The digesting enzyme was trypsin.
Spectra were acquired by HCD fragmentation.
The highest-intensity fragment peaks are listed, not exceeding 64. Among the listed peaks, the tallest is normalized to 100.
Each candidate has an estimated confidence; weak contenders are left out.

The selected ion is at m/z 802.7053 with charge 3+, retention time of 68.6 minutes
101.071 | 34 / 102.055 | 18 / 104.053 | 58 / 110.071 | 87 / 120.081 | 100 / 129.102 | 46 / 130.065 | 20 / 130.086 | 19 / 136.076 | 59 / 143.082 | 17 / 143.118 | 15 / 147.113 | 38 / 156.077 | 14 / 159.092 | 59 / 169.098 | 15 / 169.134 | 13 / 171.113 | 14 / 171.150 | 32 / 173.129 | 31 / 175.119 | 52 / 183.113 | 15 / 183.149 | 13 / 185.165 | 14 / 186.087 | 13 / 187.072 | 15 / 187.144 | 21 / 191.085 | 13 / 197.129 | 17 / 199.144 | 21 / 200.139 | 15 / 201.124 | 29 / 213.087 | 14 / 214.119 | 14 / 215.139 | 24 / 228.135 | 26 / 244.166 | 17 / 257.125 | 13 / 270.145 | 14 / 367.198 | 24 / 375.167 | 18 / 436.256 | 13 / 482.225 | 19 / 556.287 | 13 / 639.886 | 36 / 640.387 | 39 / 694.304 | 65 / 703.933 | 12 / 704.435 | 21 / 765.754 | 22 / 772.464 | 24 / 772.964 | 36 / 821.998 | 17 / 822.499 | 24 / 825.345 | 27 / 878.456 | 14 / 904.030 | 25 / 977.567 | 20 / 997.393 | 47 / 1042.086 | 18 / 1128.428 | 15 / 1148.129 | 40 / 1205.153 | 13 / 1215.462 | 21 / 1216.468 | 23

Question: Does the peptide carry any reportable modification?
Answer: The answer is no.

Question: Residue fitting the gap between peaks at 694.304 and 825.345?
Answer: Gap: 131.041 | Match: methionine (M) | Residue mass: 131.040

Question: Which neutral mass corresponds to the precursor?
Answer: 2405.094 Da, which is the difference m/z − 1.00728 multiplied by 3.

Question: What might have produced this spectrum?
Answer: VVGWNPGPALSISMGDMPDDGYK
Match confidence: strong

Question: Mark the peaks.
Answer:
- y6, 694.304
- immonium Y, 136.076
- immonium W, 159.092
- immonium M, 104.053
- y9, 997.393
- y1-H2O, 129.102
- y1, 147.113
- a2, 171.150
- y7, 825.345
- y3, 367.198
- y11 iso1, 1216.468
- b2, 199.144
- y11, 1215.462
- y4, 482.225
- y1-NH3, 130.086
- y10, 1128.428
- b9, 878.456
- b5, 556.287
- internal PGPAL, 436.256

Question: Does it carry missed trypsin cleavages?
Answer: No missed sites.

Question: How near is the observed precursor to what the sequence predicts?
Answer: From the calculated m/z, 802.7083, an error of -3.8 ppm follows.

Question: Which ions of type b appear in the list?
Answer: b2, b5 and b9.

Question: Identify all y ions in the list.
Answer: y1, y3, y4, y6, y7, y9, y10 and y11.